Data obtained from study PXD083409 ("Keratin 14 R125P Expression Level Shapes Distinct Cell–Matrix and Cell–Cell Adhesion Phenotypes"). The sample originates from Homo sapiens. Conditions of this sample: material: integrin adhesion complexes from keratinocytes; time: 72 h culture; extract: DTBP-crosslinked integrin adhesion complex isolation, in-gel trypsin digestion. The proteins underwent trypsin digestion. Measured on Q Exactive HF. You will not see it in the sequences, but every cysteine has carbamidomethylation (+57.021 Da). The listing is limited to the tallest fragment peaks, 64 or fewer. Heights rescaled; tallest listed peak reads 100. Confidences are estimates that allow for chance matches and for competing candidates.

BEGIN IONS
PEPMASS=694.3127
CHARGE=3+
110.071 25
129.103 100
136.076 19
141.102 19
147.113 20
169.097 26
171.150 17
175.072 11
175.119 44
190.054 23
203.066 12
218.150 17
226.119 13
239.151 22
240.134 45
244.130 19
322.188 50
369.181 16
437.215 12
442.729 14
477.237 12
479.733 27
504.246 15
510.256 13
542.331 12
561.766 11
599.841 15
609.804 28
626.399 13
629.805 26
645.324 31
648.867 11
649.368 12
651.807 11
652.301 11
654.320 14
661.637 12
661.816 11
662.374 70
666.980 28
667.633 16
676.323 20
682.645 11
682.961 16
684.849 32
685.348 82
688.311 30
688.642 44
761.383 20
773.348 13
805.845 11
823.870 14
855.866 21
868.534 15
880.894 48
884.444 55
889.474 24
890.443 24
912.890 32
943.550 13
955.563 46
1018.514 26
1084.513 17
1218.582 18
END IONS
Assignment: QKNTNEEDDEVREAM[Oxidation]TR (prob. 0.90)
Formula: C80H133N27O36S; Theoretical neutral mass: 2079.9127 Da; Precursor error: +1.7 ppm; Bonds covered: 5 of 16; From protein: Double-strand break repair protein MRE11 (MRE11, P49959); Position in protein: 509-525; Species: Homo sapiens; Observed mass: 2079.916 Da
What each peak is: y15-CH4SO^2+ at 880.89, b2-NH3 at 240.13, p-NH3^3+ at 688.64, y1 at 175.12, y15^2+ at 912.89, p-H2O^3+ at 688.31, b2-H2O at 239.15, y14^2+ at 855.87, y8^2+ at 504.25, y14-CH4SO^2+ at 823.87, y9^2+ at 561.77